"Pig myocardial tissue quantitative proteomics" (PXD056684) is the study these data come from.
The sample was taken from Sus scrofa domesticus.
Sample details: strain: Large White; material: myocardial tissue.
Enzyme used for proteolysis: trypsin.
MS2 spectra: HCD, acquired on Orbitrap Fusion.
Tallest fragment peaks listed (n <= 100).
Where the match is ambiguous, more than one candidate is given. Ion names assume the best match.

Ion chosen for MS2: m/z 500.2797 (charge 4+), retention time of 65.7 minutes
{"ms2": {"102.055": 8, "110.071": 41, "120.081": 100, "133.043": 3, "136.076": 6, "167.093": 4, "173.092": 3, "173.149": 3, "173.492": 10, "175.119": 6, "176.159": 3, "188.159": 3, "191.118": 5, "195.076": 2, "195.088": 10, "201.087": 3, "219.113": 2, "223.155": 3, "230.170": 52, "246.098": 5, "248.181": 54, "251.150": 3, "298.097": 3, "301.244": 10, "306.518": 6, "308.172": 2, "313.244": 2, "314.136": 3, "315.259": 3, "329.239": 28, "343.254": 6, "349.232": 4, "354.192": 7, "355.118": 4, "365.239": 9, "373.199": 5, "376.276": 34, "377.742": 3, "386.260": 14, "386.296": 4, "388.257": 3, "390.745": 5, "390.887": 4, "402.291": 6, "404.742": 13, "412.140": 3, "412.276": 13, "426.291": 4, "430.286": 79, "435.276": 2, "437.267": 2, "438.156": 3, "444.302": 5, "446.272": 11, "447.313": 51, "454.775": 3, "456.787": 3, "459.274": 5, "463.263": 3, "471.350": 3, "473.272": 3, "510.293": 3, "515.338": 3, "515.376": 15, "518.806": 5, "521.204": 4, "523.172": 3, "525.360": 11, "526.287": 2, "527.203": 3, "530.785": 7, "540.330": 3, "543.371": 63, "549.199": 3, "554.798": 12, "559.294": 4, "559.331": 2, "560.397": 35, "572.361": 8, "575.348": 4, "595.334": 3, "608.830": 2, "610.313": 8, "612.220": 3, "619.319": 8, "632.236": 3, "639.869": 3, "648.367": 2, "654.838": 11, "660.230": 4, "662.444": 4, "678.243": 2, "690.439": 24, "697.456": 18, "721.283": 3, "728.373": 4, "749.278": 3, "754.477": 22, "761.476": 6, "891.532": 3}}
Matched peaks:
376.276	y(1)+
447.313	y(2)+
560.397	y(3)+
697.456	y(4)+
349.232	y(4)++
754.477	y(5)+
377.742	y(5)++
891.532	y(6)+
446.272	y(6)++
526.287	y(7)++
554.798	y(8)++
619.319	y(9)++
654.838	y(10)++
728.373	y(11)++
329.239	b(1)+
430.286	b(2)+
543.371	b(3)+
690.439	b(4)+
761.476	b(5)+
610.313	y(9)-H2O++
412.276	b(2)-H2O+
525.360	b(3)-H2O+
301.244	a(1)+
402.291	a(2)+
515.376	a(3)+
662.444	a(4)+
167.093	HG-CO internal
173.092	AE-CO internal
191.118	FA-CO internal
195.088	HG internal
201.087	AE internal
219.113	FA internal
223.155	HL-CO internal
251.150	HL internal
298.097	C(cam)H internal
308.172	GHL internal
355.118	GC(cam)H internal
412.140	GC(cam)HG internal
102.055	imm E
110.071	imm H
120.081	imm F
133.043	imm C(cam)
230.170	whole tag
Suggested sequence: (tmt)-VTIFAEGC(cam)HGHLAK(tmt)
Confidence: high, 99%
PTMs: a TMT 6/10/11-plex tag on the N-terminus, carbamidomethylation on C8 and a TMT 6/10/11-plex tag on K14
Chemical formula: C84[13C]8H146N22[15N]2O23S
Theoretical neutral mass: 1997.0922 Da
Bonds covered: 13 of 13